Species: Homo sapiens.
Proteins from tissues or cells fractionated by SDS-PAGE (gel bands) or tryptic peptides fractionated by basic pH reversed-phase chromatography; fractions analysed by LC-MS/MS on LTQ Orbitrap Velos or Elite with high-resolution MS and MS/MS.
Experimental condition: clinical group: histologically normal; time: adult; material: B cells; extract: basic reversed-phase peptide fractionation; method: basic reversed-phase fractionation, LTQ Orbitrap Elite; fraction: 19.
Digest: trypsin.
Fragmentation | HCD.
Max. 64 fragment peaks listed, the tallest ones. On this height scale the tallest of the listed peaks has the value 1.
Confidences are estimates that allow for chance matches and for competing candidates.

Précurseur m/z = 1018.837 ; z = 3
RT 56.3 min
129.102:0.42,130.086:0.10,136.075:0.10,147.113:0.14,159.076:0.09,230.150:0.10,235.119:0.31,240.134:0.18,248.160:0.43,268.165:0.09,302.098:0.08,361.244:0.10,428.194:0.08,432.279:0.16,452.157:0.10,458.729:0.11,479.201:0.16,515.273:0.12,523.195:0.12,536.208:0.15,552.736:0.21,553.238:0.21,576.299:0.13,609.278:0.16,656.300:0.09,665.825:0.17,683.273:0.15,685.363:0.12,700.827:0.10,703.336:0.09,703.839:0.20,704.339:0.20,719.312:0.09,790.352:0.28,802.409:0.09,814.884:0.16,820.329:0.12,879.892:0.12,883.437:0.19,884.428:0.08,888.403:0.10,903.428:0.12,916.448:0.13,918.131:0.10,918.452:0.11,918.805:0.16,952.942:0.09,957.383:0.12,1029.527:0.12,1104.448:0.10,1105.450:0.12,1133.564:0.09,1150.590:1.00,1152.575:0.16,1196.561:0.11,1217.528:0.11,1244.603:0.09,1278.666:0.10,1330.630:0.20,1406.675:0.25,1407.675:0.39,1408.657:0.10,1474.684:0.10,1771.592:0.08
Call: DADPHFHHFLLSQTEKPAVC(+57.02)YQAITK isolated at M+1 (probable)
Chemical formula: C138H205N37O40S; Calculated monoisotopic mass: 3052.4865 Da; Cleavages seen: 15 of 25; Neutral mass: 3053.489 Da (M+1 peak); Order not fixed by the main ion series: D1-D3, P4-H5, S12-E15, P17-V19, C20-Q22
Matched peaks: 129.102: y1-H2O+, 130.086: y1-NH3+, 136.075: immonium Y, 147.113: y1+, 159.076: a2+, 230.150: y2-H2O+, 235.119: internal PH, 248.160: y2+, 268.165: internal PAV, 302.098: b3+, 361.244: y3+, 428.194: internal PAVC(+57.02), 432.279: y4+, 452.157: internal C(+57.02)YQ, 479.201: b8++, 523.195: internal C(+57.02)YQA, 536.208: b5+, 552.736: b9++, 553.238: b9++ iso1, 609.278: b10++, 656.300: internal PHFHH, 665.825: b11++, 683.273: b6+, 719.312: internal PAVC(+57.02)YQ, 814.884: b14-H2O++, 820.329: b7+, 879.892: b15-NH3++, 883.437: y7+, 888.403: b15++, 918.131: y23+++, 957.383: b8+, 1104.448: b9+, 1105.450: b9+ iso1, 1133.564: y10-NH3+, 1150.590: y10+, 1217.528: b10+, 1278.666: y11+, 1330.630: b11+